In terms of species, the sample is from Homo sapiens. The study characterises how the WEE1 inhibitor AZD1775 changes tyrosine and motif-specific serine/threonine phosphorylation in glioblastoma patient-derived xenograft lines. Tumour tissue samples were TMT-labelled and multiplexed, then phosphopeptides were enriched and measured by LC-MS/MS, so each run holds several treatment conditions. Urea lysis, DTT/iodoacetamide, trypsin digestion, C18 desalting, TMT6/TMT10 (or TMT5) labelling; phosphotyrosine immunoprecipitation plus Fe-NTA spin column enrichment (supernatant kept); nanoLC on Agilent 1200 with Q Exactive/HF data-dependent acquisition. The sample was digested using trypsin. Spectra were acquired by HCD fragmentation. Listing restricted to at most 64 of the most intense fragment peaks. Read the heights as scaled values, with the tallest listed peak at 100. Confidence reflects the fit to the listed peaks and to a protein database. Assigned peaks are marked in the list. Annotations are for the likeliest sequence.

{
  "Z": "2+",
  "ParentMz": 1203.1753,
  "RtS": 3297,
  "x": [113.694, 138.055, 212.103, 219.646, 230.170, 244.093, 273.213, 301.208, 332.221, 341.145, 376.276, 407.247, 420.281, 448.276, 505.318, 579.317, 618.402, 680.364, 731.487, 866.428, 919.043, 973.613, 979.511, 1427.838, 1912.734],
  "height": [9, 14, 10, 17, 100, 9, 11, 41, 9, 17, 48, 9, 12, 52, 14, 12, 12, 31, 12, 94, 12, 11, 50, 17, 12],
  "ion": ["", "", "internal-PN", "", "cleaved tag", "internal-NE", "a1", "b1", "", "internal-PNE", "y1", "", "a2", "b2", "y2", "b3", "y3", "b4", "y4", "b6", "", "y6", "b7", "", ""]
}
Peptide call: (+229.16)-AFMTADLPNELIELLEK(+229.16), probability 99%
Error: +1.3 ppm
Intensity explained: 84%
Bonds covered: 11 of 16
Neutral mass: 2404.336 Da
Order taken from the database: A5-D6, P8-L11, I12-E13